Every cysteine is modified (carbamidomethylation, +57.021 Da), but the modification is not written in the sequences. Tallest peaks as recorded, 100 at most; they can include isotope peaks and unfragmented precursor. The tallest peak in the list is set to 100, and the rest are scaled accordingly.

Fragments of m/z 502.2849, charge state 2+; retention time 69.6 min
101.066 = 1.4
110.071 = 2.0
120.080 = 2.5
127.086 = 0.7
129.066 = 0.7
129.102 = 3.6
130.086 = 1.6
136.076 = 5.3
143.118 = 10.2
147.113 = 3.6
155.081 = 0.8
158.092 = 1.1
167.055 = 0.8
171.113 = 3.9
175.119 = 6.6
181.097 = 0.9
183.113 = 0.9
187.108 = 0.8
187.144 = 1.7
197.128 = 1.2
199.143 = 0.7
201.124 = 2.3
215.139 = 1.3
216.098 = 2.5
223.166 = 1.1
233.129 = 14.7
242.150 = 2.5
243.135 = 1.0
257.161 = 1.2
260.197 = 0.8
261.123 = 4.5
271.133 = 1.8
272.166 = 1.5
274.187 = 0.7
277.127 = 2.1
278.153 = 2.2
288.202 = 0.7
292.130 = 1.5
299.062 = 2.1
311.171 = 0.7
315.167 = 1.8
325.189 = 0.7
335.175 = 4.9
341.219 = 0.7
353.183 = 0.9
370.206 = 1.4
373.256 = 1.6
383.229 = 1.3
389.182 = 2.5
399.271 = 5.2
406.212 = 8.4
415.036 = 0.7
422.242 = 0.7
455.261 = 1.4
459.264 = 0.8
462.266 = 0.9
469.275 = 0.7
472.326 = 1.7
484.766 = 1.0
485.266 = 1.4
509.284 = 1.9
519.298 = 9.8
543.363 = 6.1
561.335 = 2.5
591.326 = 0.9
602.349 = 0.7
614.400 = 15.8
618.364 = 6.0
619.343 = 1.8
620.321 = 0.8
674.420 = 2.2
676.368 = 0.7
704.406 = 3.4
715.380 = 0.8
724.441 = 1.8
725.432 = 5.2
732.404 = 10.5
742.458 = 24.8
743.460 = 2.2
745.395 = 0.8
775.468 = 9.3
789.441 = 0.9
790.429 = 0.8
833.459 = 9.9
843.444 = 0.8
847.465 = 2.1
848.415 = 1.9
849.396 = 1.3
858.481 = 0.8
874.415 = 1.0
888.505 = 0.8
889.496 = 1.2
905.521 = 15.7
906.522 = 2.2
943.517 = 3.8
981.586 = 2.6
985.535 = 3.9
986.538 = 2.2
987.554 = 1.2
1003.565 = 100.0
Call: GLTNVIAGMK (confidence 0.99)
Modified residues: none | Error: +2.0 ppm | Intensity explained: 48% | Bond coverage: 8 of 9 | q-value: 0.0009 | Order not shown by the fragments: G1-L2
Annotated peaks:
| m/z | ion |
|---|---|
| 147.113 | y1 |
| 278.153 | y2 |
| 335.175 | y3 |
| 406.212 | y4 |
| 519.298 | y5 |
| 618.364 | y6 |
| 732.404 | y7 |
| 833.459 | y8 |
| 171.113 | b2 |
| 485.266 | b5 |
| 129.102 | y1-H2O |
| 130.086 | y1-NH3 |
| 261.123 | y2-NH3 |
| 389.182 | y4-NH3 |
| 715.380 | y7-NH3 |
| 143.118 | a2 |
| 1003.565 | precursor |
| 242.150 | int. IAG |
| 315.167 | int. TNV |
| 341.219 | int. VIAG |
Probably mixed in: NITIVSLSR (2+, m/z 501.80): y1 175.119, y4 462.266, y5 561.335, y6 674.420, y7 775.468

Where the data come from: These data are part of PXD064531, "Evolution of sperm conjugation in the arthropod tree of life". Conditions of this sample: organism: Cuerna striata; material: spermatostyles (pooled from several males); extract: SDS-PAGE gel slice, in-gel tryptic digest; fraction: gel slice 2. Enzyme: trypsin. Instrument of acquisition: Orbitrap Fusion Lumos.